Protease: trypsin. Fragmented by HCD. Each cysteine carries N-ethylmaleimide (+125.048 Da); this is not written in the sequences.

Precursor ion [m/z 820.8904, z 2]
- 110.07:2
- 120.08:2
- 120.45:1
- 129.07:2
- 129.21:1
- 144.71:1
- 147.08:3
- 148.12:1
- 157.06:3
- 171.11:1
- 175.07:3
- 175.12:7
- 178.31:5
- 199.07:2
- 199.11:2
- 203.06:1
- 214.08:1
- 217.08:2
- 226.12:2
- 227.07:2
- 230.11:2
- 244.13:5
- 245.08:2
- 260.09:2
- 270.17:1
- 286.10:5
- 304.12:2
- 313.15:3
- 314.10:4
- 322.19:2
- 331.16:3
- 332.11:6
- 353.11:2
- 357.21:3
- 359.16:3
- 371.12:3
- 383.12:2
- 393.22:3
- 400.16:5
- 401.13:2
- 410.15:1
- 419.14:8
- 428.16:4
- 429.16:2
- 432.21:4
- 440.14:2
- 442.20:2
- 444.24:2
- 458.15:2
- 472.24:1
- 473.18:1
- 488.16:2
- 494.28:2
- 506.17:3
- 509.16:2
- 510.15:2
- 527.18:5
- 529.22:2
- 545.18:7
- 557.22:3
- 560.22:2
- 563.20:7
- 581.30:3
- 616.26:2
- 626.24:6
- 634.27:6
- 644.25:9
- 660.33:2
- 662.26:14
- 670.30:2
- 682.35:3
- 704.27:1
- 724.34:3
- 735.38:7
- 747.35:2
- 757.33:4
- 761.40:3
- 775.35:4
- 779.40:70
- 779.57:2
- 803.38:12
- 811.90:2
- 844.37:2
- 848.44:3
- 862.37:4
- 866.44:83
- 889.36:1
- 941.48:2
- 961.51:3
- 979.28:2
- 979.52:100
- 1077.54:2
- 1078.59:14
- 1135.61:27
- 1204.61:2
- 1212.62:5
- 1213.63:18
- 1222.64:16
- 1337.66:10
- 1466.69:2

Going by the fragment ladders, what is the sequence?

A neutral mass of 1639.766 Da follows from the precursor at m/z 820.8904 with charge 2+.

Here is the y series, read from the C-terminus and starting from water plus a proton (19.018):
y1 175.12: +156.10 = R
y2 322.19: +147.07 = F
y3 393.22: +71.03 = A
y4 494.28: +101.06 = T
y5 581.30: +87.02 = S
y6 682.35: +101.05 = T
y7 779.40: +97.05 = P
y8 866.44: +87.04 = S
y9 979.52: +113.08 = L/I
y10 1078.59: +99.07 = V
y11 1135.61: +57.02 = G
y12 1222.64: +87.03 = S
y13 1337.66: +115.02 = D
From: last y ion; to: whole peptide (MH+); difference: 303.11 = an open gap

b series, N-terminal end first, starting from the mass of a proton (1.007):
b2 175.07: +174.06 = possibly S + S
b3 304.12: +129.05 = E
b4 419.14: +115.02 = D
b5 506.17: +87.03 = S
b6 563.20: +57.03 = G
b7 662.26: +99.06 = V
b8 775.35: +113.09 = L/I
b9 862.37: +87.02 = S

Partial sequence: <174.06>EDSGVLSPTSTAFR. Read L as L or I.

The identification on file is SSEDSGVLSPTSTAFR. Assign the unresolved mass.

174.06: SS, 174.064 by calculation
Total: 1639.769 Da calculated, 1639.766 Da from the precursor.

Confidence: 99%
Marked peaks: 979.52 = y9, 866.44 = y8, 779.40 = y7, 1135.61 = y11, 1222.64 = y12, 662.26 = b7, 1078.59 = y10, 1337.66 = y13, 644.25 = b7-H2O, 419.14 = b4, 545.18 = b6-H2O, 175.12 = y1, 563.20 = b6, 634.27 = a7, 332.11 = internal SED, 286.10 = b3-H2O, 244.13 = internal SGV, 775.35 = b8, 314.10 = internal SED-H2O, 757.33 = b8-H2O, 862.37 = b9, 393.22 = y3, 506.17 = b5, 175.07 = b2, 581.30 = y5, 359.16 = internal DSGV, 961.51 = y9-H2O, 357.21 = internal SGVL, 682.35 = y6, 157.06 = b2-H2O, 147.08 = a2, 761.40 = y7-H2O, 844.37 = b9-H2O, 322.19 = y2, 245.08 = internal ED, 226.12 = internal SGV-H2O, 747.35 = a8, 199.07 = internal SE-H2O, 488.16 = b5-H2O, 217.08 = internal SE, 120.08 = imm F, 199.11 = internal PT, 494.28 = y4, 260.09 = internal DSG, 227.07 = internal ED-H2O, 401.13 = b4-H2O, 304.12 = b3, 660.33 = y13-H2O^2, 171.11 = internal PT-CO, 203.06 = internal DS